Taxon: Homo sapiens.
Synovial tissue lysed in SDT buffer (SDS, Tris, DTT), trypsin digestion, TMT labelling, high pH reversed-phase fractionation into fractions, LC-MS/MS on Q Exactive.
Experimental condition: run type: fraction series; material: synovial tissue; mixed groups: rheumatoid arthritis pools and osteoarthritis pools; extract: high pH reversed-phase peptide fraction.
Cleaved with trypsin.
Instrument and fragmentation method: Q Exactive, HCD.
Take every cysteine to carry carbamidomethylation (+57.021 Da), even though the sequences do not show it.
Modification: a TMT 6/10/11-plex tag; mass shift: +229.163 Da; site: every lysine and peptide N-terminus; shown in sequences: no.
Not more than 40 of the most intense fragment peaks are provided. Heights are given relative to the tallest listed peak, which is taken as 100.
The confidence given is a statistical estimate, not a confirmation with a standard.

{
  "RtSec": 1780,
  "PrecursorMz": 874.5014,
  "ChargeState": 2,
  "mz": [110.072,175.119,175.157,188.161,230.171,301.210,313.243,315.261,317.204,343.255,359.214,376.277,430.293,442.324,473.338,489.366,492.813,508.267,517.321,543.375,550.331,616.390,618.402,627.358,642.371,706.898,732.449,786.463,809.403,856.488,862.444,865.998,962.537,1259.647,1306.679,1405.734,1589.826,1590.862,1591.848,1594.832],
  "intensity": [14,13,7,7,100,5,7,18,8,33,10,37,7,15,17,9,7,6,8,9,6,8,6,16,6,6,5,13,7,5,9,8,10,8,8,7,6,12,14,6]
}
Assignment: LVTQDTENELK - almost certain, 99%
Modified residues: only the fixed ones
Precursor error: +6.5 ppm
Explained intensity: 57%
Bond coverage: 8 of 10
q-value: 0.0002
Observed mass: 1746.988 Da
Matched peaks: y1 +K 376.28, y2 +L 489.37, y3 +E 618.40, y4 +N 732.45, y6 +TE 962.54, y9 +TQD 1306.68, y10 +V 1405.73, b1 +L 343.26, b2 +V 442.32, b3 +T 543.38, b5 +QD 786.46, b9 1259.65, a1 315.26, precursor-NH3(2+) 866.00, whole tag 230.17